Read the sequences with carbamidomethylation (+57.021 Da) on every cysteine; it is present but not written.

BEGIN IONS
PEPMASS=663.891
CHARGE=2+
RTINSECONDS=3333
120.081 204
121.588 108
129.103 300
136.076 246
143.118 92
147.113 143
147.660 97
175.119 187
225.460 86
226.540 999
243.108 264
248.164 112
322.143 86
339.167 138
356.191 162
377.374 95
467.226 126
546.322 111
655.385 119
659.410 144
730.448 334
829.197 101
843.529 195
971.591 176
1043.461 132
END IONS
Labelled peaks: y1 +K (147.113); y2 +T (248.164); y5 +QVA (546.322); y6 +I (659.410); y7 +A (730.448); y8 +I (843.529); y9 +Q (971.591); b2 +QN (243.108); b3 +L (356.191); y1-H2O (129.103); b3-NH3 (339.167); b4-NH3 (467.226); parent-NH3^2 (655.385)
Best match: QNLQIAIQVATK
Match confidence: very high
PTMs: none
Calculated monoisotopic mass: 1325.7667 Da
Share of listed intensity explained: 49%
Cleavages seen: 8 of 11
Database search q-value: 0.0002
Protein: Clathrin heavy chain (FOMPIDRAFT_98027, S8FRR9)
Precursor neutral mass: 1325.767 Da
Order not fixed by the main ion series: Q1-N2, Q8-A10

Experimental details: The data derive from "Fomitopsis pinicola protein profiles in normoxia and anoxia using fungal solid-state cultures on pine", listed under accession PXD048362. The sample was obtained from Fomitopsis pinicola. Protease for the digest: trypsin. MS/MS acquired on Orbitrap Exploris 480.